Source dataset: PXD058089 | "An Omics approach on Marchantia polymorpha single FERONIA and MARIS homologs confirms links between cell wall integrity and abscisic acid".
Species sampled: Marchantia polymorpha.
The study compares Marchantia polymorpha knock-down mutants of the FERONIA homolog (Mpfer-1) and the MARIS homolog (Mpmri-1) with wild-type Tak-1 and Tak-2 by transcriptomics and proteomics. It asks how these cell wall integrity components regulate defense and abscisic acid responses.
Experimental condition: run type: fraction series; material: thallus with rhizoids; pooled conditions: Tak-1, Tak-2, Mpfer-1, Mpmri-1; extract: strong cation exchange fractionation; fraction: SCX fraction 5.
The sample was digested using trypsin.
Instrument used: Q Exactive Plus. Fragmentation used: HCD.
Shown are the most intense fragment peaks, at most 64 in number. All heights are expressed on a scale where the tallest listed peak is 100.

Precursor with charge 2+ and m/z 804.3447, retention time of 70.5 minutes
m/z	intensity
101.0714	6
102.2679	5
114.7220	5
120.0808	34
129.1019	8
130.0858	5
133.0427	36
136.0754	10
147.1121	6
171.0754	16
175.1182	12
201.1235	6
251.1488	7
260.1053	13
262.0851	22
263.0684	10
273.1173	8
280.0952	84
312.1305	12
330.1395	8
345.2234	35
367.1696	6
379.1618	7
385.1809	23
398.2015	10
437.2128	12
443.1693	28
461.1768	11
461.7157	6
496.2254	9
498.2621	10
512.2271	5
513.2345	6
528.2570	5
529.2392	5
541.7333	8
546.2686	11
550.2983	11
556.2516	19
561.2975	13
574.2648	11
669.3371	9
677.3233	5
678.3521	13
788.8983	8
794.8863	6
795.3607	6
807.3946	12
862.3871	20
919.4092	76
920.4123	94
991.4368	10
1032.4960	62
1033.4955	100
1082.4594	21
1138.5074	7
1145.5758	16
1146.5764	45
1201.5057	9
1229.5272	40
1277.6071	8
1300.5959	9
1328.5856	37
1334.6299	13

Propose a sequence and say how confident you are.
LHDALQEDC[Carbamidomethyl]FVC[Carbamidomethyl]T
Certainty: almost certain, 99%

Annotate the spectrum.
101.0714 → immonium Q
120.0808 → immonium F
133.0427 → immonium C(cam)
251.1488 → b2
262.0851 → y2-18
280.0952 → y2
379.1618 → y3
437.2128 → b4
461.7157 → b8^2+
541.7333 → b9^2+
550.2983 → b5
678.3521 → b6
807.3946 → b7
1082.4594 → b9
1229.5272 → b10
1300.5959 → a11
1328.5856 → b11

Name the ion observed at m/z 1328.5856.
At m/z 1328.5856: b11, corresponding to the first 11 residues (LHDALQEDCFV), charge 1+.

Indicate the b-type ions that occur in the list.
b2, b4, b5, b6, b7, b8, b9, b10 and b11.

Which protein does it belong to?
GST N-terminal domain-containing protein (Mp_6g01520, A0AAF6BMF4), residues 266 to 278.